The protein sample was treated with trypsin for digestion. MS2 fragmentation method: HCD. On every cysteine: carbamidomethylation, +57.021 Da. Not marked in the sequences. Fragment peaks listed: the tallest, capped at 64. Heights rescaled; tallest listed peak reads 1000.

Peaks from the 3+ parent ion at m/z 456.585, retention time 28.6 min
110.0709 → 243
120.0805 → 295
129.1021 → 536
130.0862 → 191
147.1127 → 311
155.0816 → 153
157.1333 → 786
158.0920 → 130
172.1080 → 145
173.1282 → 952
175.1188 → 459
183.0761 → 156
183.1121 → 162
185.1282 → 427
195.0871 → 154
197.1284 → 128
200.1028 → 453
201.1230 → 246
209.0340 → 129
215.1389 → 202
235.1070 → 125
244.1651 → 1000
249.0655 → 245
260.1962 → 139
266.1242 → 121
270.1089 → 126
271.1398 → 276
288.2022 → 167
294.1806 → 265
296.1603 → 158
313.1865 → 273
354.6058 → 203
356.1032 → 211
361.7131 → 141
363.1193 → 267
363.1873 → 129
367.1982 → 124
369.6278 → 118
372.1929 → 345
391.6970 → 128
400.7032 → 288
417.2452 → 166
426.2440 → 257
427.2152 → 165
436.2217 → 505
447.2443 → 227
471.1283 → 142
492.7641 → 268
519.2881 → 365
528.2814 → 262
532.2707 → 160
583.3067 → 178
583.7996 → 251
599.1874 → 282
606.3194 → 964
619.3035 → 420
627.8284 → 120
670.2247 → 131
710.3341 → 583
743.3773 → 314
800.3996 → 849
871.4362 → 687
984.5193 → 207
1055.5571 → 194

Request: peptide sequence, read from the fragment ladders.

The neutral mass calculated from the precursor m/z 456.585 and charge 3+ is 1366.733 Da.

y series | from C-terminus | start H2O + H+ (19.018):
y1 175.1188: +156.1010 = R
y2 288.2022: +113.0834 = L/I
y ion 519.2881: +231.0859 = a gap consistent with A + C(+57.02)
y ion 606.3194: +87.0313 = S
y ion 743.3773: +137.0579 = H
y ion 800.3996: +57.0223 = G
y ion 871.4362: +71.0366 = A
y ion 984.5193: +113.0831 = L/I
y ion 1055.5571: +71.0378 = A
MH+ exceeds the last y ion by 312.18, corresponding to possibly R + R

Reading the b ions from the N-terminus, with a proton (1.007) as the start:
b2 185.1282: +184.1209 = a gap consistent with A + L/I
b3 313.1865: +128.0583 = Q

From these steps alone: [184.1209]QALAGHS[231.0859]LR. Read L as L or I.

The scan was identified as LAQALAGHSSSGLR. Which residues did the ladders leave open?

184.1209: LA, 184.121 by calculation
231.0859: SSG, 231.086 by calculation
The peptide's calculated mass is 1366.732 Da.

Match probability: 0.99
Interpreted peaks: 110.07 [imm(H)]; 157.13 [a_2]; 158.09 [y_1-NH3]; 172.11 [int. AQ-CO]; 175.12 [y_1]; 185.13 [b_2]; 195.09 [int. GH]; 200.10 [int. AQ]; 266.12 [int. AGH]; 271.14 [int. AQA]; 288.20 [y_2]; 296.16 [b_3-NH3]; 313.19 [b_3]; 363.19 [y_7-H2O(2+)]; 367.20 [b_4-NH3]; 372.19 [y_7(2+)]; 391.70 [y_8-H2O(2+)]; 400.70 [y_8(2+)]; 427.22 [y_9-H2O(2+)]; 436.22 [y_9(2+)]; 492.76 [y_10(2+)]; 519.29 [y_5]; 528.28 [y_11(2+)]; 583.31 [y_12-H2O(2+)]; 583.80 [y_12-NH3(2+)]; 606.32 [y_6]; 627.83 [y_13(2+)]; 743.38 [y_7]; 800.40 [y_8]; 871.44 [y_9]; 984.52 [y_10]; 1055.56 [y_11]